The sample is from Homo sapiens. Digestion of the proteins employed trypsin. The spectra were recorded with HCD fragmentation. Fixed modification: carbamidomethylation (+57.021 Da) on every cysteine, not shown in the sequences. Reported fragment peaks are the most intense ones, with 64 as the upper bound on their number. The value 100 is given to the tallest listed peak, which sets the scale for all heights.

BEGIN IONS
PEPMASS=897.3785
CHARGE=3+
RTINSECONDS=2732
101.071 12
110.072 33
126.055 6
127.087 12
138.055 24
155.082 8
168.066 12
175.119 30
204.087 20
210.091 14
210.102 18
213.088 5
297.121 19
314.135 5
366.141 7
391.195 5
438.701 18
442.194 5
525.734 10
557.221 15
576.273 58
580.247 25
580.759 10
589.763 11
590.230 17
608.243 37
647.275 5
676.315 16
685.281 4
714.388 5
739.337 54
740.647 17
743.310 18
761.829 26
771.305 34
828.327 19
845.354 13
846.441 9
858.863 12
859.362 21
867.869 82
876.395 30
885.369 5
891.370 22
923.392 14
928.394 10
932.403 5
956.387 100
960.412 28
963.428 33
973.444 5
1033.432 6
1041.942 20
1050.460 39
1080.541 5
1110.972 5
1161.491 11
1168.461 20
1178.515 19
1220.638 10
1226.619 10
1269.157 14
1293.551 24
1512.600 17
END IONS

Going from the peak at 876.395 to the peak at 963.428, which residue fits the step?
They sit 87.033 apart, and that matches serine (S) (residue mass 87.032).

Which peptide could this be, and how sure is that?
(-17.03)-QGQSSHYGQPDTQDQSSHYGQTDR
Probability correct: 99%

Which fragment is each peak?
{"Q immonium": 101.071, "H immonium": 110.072, "y1": 175.119, "internal PD": 213.088, "b3": 297.121, "internal PDT": 314.135, "b4-H2O": 366.141, "y3": 391.195, "y7^2": 438.701, "internal QPDT": 442.194, "y9^2": 525.734, "internal PDTQD": 557.221, "y5": 576.273, "a6": 580.247, "y10-H2O^2": 580.759, "y10^2": 589.763, "b6-H2O": 590.230, "b6": 608.243, "y11^2": 647.275, "internal PDTQDQ": 685.281, "y6": 739.337, "a7": 743.310, "y13^2": 761.829, "b7": 771.305, "b8": 828.327, "y15-H2O^2": 858.863, "y7-NH3": 859.362, "y15^2": 867.869, "y7": 876.395, "prec-H2O^3": 891.370, "y16-NH3^2": 923.392, "a9": 928.394, "b9": 956.387, "y17^2": 960.412, "y8": 963.428, "y9-NH3": 1033.432, "y18^2": 1041.942, "y9": 1050.460, "y10-NH3": 1161.491, "b11": 1168.461, "y10": 1178.515, "y11": 1293.551, "b14": 1512.600}

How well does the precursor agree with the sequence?
The deviation from the calculated m/z of 897.3748 is +4.1 ppm.

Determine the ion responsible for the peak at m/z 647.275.
mz=647.275; ion=y11^2; description=the last 11 residues (DQSSHYGQTDR), charge 2+

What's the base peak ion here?
The ion at m/z 956.387 is b9, corresponding to the first 9 residues (QGQSSHYGQ), charge 1+.

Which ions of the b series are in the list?
b3, b6, b7, b8, b9, b11 and b14.